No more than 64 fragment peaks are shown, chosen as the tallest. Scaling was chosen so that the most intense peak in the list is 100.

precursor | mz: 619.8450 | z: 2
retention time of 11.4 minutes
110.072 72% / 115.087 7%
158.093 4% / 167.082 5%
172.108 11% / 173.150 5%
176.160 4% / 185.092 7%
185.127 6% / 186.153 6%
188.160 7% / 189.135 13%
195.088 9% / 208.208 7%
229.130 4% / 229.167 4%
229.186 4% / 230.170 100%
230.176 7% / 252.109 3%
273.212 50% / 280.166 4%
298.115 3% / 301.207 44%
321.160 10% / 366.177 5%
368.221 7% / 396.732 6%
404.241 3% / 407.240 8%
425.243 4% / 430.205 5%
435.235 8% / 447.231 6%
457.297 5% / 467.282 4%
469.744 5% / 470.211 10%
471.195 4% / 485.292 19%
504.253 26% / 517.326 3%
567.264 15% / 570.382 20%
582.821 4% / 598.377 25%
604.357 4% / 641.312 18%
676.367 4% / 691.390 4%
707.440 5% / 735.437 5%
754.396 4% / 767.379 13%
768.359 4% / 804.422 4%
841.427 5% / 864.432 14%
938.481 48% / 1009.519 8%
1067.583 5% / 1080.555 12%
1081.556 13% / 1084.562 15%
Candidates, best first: {"[+229.1629]-APSIHGGSGGR[+14.0157]": "90%"}
Mods: a TMT 6/10/11-plex tag on the N-terminus and methylation on R11
Molecular formula: C49[13C]4H88N17[15N]O16
Precursor error: +2.0 ppm
Backbone bonds with an ion: 8 of 10
Protein's organism: Homo sapiens
What each peak is: 110.072 -> immonium H, 167.082 -> int PS-H2O, 172.108 -> y1-NH3+, 185.092 -> int PS, 189.135 -> y1+, 195.088 -> int HG, 229.130 -> y2-NH3+, 230.170 -> intact tag, 252.109 -> int HGG, 273.212 -> a1+, 301.207 -> b1+, 321.160 -> y7++, 368.221 -> b5++, 396.732 -> b6++, 425.243 -> b7++, 430.205 -> y5-NH3+, 435.235 -> int PSIH, 447.231 -> y5+, 457.297 -> a3+, 467.282 -> b3-H2O+, 469.744 -> y10++, 485.292 -> b3+, 504.253 -> y6+, 570.382 -> a4+, 598.377 -> b4+, 641.312 -> y7+, 707.440 -> a5+, 735.437 -> b5+, 754.396 -> y8+, 841.427 -> y9+, 938.481 -> y10+

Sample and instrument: Organism of origin: Homo sapiens. Recorded for this sample: run type: fraction series; material: cells; fraction: 8. Cleaved with trypsin. Measured on Q Exactive HF (HCD).